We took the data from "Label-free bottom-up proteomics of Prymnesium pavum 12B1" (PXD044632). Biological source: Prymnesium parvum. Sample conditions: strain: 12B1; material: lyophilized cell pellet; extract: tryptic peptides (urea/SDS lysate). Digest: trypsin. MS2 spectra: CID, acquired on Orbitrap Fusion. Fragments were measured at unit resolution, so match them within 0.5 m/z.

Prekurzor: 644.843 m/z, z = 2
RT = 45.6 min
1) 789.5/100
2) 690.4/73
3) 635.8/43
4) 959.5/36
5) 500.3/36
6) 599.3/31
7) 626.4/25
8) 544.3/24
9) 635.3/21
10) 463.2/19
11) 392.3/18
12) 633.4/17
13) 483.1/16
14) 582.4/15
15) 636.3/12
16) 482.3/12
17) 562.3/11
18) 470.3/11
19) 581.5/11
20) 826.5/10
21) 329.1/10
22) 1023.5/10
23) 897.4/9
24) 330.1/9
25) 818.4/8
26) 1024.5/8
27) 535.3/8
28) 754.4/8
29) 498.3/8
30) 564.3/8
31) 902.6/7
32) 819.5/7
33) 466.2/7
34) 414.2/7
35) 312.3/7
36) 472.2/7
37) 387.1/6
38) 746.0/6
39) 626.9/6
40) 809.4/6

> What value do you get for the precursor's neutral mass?
Neutral mass: 1287.671 Da; formula: (m/z − 1.00728) × 2.

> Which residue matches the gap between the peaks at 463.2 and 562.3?
For a gap of 99.1, the match is valine (V), with residue mass 99.1.

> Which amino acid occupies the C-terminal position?
The residue is lysine (K).

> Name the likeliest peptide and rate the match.
1. SNQGIVGAVATSGK | 99%

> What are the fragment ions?
312.3 -> b3-18; 330.1 -> b3; 387.1 -> b4; 392.3 -> y4; 463.2 -> y5; 472.2 -> a5; 482.3 -> b5-18; 483.1 -> b5-17; 500.3 -> b5; 535.3 -> y12-18^2+; 544.3 -> y6-18 or y12^2+; 562.3 -> y6; 581.5 -> b6-18; 582.4 -> b6-17; 599.3 -> b6; 633.4 -> y7; 635.8 -> p-18^2+; 690.4 -> y8; 789.5 -> y9; 809.4 -> b9-17; 826.5 -> b9; 897.4 -> b10; 902.6 -> y10; 959.5 -> y11

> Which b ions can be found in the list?
b3, b4, b5, b6, b9 and b10.